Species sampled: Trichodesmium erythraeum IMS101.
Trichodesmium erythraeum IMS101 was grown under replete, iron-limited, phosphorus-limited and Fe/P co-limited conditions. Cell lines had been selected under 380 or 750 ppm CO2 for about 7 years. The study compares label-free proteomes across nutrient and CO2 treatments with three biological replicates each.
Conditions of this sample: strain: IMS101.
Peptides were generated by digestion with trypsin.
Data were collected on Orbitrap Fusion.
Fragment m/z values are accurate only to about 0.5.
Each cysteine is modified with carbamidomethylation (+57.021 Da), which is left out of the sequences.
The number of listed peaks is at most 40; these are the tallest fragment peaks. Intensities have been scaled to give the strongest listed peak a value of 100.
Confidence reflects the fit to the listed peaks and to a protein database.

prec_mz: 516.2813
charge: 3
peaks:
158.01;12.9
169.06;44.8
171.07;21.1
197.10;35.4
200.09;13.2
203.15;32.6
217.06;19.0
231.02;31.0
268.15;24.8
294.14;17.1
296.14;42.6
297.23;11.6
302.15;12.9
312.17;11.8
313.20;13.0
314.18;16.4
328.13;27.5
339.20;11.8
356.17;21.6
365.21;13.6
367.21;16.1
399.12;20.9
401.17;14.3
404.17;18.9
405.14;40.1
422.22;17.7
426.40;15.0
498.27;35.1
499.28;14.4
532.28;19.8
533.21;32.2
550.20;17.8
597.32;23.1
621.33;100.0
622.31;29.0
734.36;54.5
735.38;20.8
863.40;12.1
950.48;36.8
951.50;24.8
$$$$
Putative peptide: MVAPVVSEIAQQFK [99%]
Modified residues: none; Elemental formula: C70H115N17O20S; Monoisotopic mass: 1545.8225 Da; Mass error: -0.3 ppm; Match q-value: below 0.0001; Source protein: Thioredoxin (Tery_3311, Q10ZA9); Neutral mass: 1545.822 Da; Order not fixed by the main ion series: M1-V2, F13-K14
Explained peaks:
mz,ion
621.33,y5
734.36,y6
950.48,y8
498.27,b5
203.15,a2
533.21,y4-NH3
231.02,b2
622.31,y5 isotope
951.50,y8 isotope
597.32,b6
399.12,b4
735.38,y6 isotope
532.28,y4-H2O
404.17,y3-H2O
550.20,y4
422.22,y3
294.14,y2
302.15,b3
863.40,y7